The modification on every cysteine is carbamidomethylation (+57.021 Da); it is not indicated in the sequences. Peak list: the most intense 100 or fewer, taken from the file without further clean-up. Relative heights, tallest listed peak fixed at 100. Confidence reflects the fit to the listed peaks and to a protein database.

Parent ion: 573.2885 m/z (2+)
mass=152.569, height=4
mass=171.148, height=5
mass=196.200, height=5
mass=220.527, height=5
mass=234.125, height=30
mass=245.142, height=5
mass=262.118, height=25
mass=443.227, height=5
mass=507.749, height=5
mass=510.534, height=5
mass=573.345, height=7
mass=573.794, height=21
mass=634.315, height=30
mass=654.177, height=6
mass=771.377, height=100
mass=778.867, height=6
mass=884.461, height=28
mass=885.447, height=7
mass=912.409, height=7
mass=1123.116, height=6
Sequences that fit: {"NFIHETQTR": "fairly confident, 90%"}
Elemental formula: C49H76N16O16
Precursor mass error: -0.1 ppm
Explained intensity: 70%
Cleavages seen: 3 of 8
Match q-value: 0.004
Taxon: Trichoplusia ni
Neutral mass: 1144.562 Da
Residues the ladder does not order: N1-F2, E5-R9
Peak annotations: 234.125 a2 | 262.118 b2 | 507.749 y8-NH3²⁺ | 634.315 y5 | 771.377 y6 | 884.461 y7

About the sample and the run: Species in the dataset: Spodoptera frugiperda and Trichoplusia ni. Sample conditions: strain: High Five; material: cells; extract: tryptic peptides, high pH reversed-phase prefractionated; method: MaxQuant Andromeda peak list, HCD FTMS. Protease: trypsin. Multiply charged fragments may be listed at their singly charged m/z, since the data were charge-deconvoluted.